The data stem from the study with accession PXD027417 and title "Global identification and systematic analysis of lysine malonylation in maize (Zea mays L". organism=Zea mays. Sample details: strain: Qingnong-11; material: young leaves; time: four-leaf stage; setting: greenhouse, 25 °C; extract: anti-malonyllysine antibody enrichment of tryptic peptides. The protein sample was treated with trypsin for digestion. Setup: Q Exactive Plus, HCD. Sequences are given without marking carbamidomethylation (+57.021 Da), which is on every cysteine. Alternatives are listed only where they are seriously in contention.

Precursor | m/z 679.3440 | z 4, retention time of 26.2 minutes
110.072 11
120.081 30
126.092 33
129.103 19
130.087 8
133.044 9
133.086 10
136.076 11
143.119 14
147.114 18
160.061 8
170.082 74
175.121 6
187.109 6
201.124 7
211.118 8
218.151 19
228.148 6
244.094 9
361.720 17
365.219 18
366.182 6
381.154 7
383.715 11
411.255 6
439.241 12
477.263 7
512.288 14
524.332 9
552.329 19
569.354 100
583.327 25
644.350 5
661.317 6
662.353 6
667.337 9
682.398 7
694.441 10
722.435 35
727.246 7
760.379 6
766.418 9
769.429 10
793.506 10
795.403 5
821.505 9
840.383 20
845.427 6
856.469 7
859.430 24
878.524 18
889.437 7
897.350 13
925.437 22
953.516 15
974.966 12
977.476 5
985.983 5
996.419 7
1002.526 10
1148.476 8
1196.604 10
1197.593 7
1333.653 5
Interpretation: ARPNLK[Malonyl]VGICGEHGGEPSSVAFFAK (99%)
PTMs: malonylation on K6 | Monoisotopic mass: 2713.3282 Da | Mass error: +6.9 ppm | Matched intensity: 47% | Backbone bonds with an ion: 18 of 24 | Neutral mass: 2713.347 Da
Explained peaks: 110.072 is imm(H) | 120.081 is imm(F) | 129.103 is y1-H2O | 130.087 is y1-NH3 | 133.044 is imm(C(cam)) | 147.114 is y1 | 201.124 is y2-NH3 | 211.118 is b2-NH3 | 218.151 is y2 | 228.148 is b2 | 244.094 is int GGE | 365.219 is y3 | 366.182 is int AFF | 381.154 is int GEHG | 383.715 is b6²⁺ | 411.255 is a4 | 439.241 is b4 | 477.263 is y9²⁺ | 512.288 is y4 | 524.332 is a5 | 552.329 is b5 | 583.327 is y5 | 667.337 is y13²⁺ | 682.398 is y6 | 760.379 is y15²⁺ | 766.418 is b6 | 769.429 is y7 | 840.383 is y16²⁺ | 856.469 is y8 | 925.437 is y18²⁺ | 953.516 is y9 | 974.966 is y19²⁺ | 1196.604 is y12 | 1197.593 is y12 iso1 | 1333.653 is y13